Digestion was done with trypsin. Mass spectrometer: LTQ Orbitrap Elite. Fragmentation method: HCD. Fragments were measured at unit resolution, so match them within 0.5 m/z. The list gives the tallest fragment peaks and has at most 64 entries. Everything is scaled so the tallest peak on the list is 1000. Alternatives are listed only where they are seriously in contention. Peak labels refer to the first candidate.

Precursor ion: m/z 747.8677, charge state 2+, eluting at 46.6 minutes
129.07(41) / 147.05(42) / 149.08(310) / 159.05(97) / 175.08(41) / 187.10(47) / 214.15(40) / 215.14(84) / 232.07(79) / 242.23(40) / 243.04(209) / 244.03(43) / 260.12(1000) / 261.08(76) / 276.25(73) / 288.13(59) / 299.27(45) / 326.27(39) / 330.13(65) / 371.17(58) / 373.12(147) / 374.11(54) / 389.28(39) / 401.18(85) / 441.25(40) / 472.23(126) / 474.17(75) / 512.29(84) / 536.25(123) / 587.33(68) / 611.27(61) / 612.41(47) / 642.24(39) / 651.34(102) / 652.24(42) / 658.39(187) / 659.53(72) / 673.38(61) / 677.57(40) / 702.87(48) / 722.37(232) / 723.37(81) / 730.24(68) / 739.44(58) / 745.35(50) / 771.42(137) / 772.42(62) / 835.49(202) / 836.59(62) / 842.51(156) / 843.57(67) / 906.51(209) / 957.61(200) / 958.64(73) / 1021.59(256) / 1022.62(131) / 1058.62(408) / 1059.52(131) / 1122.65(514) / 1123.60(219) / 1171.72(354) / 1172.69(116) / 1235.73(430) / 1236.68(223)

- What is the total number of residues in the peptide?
  Residue count: 13.

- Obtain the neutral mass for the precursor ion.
  With 1.00728 as the proton mass, (m/z − 1.00728) × 2 = 1493.721 Da.

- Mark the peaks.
  y1 175.08; a2 232.07; b2-H2O 242.23; b2-NH3 243.04; b2 260.12; y2 276.25; y3-H2O 371.17; b3 373.12; b3 M+1 374.11; y3 389.28; b4 474.17; y4 536.25; b6-H2O 642.24; y5 651.34; y5 M+1 652.24; y12-H2O++ 673.38; y6 722.37; y6 M+1 723.37; y7 835.49; y7 M+1 836.59; y8 906.51; y9 1021.59; y9 M+1 1022.62; y10 1122.65; y10 M+1 1123.60; y11 1235.73; y11 M+1 1236.68

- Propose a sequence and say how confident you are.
  MQITDAIADM[Oxidation]LTR (99%)

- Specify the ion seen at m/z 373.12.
  The identity of the m/z 373.12 peak is b3: the first 3 residues (MQI), charge 1+.

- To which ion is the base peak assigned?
  m/z 260.12 corresponds to b2, i.e. the first 2 residues (MQ), charge 1+.